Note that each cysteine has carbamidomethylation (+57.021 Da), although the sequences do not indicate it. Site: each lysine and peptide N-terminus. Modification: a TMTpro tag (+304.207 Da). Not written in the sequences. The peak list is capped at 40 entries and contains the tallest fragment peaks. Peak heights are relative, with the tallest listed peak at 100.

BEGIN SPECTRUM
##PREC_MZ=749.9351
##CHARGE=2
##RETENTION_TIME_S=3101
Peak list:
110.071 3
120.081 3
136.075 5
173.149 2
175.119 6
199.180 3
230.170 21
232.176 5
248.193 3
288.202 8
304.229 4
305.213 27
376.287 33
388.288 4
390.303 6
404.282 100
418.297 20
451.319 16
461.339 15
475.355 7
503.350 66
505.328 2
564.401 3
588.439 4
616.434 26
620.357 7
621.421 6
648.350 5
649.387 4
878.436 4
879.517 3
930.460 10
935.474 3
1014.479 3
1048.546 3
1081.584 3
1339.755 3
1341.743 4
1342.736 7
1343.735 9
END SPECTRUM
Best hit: LSDEEGLK (high)
PTMs: only the fixed ones
Theoretical neutral mass: 1497.8536 Da
Precursor mass error: +1.4 ppm
Explained intensity: 22%
Bond coverage: 6 of 7
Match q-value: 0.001
Stretches of unproven order: none
Peak identities: [(305.213, "cleaved tag"), (418.297, "b1"), (451.319, "y1"), (620.357, "b3"), (390.303, "a1"), (621.421, "y3"), (878.436, "b5"), (1048.546, "b7"), (1081.584, "y7"), (935.474, "b6"), (879.517, "y5"), (564.401, "y2"), (505.328, "b2")]

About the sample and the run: Derived from Arabidopsis thaliana. Sample conditions: material: seedlings; medium: MS solid medium. Protease: trypsin. Data were collected with HCD fragmentation on Q Exactive HF.